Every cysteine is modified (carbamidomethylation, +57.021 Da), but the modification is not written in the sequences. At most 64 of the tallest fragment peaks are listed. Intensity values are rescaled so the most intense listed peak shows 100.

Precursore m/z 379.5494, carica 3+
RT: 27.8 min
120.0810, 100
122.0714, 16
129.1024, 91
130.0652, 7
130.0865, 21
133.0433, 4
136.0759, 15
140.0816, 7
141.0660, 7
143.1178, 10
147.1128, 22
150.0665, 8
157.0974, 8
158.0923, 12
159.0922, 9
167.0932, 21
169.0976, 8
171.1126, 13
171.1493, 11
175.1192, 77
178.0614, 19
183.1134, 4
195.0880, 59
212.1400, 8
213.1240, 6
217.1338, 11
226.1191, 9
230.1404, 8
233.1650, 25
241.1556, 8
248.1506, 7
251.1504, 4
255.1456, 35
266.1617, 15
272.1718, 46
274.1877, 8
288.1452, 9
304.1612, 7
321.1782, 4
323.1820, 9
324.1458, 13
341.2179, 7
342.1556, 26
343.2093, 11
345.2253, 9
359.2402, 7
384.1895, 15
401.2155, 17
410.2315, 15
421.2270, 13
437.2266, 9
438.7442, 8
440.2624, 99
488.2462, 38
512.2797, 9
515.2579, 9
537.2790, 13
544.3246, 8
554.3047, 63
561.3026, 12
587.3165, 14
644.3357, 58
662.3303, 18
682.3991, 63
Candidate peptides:
  LFGHKNPAPR (99%)
Modifications: none
Formula: C52H81N17O12
Monoisotopic mass: 1135.6251 Da
Matched intensity: 55%
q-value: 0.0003
Protein match: Putative ABC transporter ATP-binding protein TDE_2132 (TDE_2132, Q73KT5)
Location: 243-252
Organism: Treponema denticola
Observed mass: 1135.626 Da
Stretches of unproven order: none
Annotation: 175.1192: y1 | 272.1718: y2 | 343.2093: y3 | 440.2624: y4 | 554.3047: y5 | 682.3991: y6 | 410.2315: y7++ | 438.7442: y8++ | 512.2797: y9++ | 158.0923: y1-NH3 | 255.1456: y2-NH3 | 537.2790: y5-NH3 | 437.2266: b4-H2O | 233.1650: a2 | 167.0932: internal-GH-CO | 169.0976: internal-PA | 195.0880: internal-GH | 266.1617: internal-HK | 323.1820: internal-GHK | 342.1556: internal-FGH | 120.0810: imm(F)

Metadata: Sampled organism(s): Treponema denticola ATCC 35405. Recorded for this sample: strain: ATCC 35405. Proteolytic enzyme: trypsin. Spectra were recorded on Q Exactive using HCD fragmentation.